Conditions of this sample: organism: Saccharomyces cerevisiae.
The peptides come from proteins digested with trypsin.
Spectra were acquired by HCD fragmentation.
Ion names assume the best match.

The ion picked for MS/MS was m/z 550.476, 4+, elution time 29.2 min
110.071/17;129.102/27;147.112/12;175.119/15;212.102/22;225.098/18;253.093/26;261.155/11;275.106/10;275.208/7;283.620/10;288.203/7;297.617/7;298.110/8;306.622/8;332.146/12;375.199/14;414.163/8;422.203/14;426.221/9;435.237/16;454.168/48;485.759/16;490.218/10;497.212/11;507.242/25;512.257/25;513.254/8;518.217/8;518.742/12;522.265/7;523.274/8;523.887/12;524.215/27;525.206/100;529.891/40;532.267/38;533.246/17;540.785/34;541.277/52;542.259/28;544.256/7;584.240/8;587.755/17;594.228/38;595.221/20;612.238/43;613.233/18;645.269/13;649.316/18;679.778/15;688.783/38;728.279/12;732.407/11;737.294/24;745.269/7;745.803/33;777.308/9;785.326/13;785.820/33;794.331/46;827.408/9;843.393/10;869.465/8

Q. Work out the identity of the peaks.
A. 525.206 = b_5; 454.168 = b_4; 794.331 = y_14 2+; 612.238 = b_6; 529.891 = y_14 3+; 594.228 = b_6-H2O; 688.783 = y_12 2+; 785.820 = y_14-NH3 2+; 745.803 = y_13 2+; 129.102 = y_1-H2O; 253.093 = b_2; 512.257 = y_4; 737.294 = y_13-NH3 2+; 212.102 = PN internal; 225.098 = a_2; 649.316 = y_5; 110.071 = imm. H; 587.755 = y_10 2+; 679.778 = y_12-H2O 2+; 422.203 = y_7 2+; 375.199 = y_3; 645.269 = y_11 2+; 785.326 = y_14-H2O 2+; 332.146 = GHH internal; 147.112 = y_1; 497.212 = a_5; 261.155 = y_2; 843.393 = y_7; 306.622 = b_6 2+; 584.240 = a_6; 414.163 = PNSD internal; 298.110 = b_6-NH3 2+; 297.617 = b_6-H2O 2+

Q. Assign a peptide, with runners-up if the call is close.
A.
  HDSNASPNSDSEDGHHHNNK	firm, 99%

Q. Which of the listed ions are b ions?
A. b2, b4, b5 and b6.

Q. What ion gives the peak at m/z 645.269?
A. The peak at m/z 645.269 comes from y_11 2+, that is, the last 11 residues (DSEDGHHHNNK), charge 2+.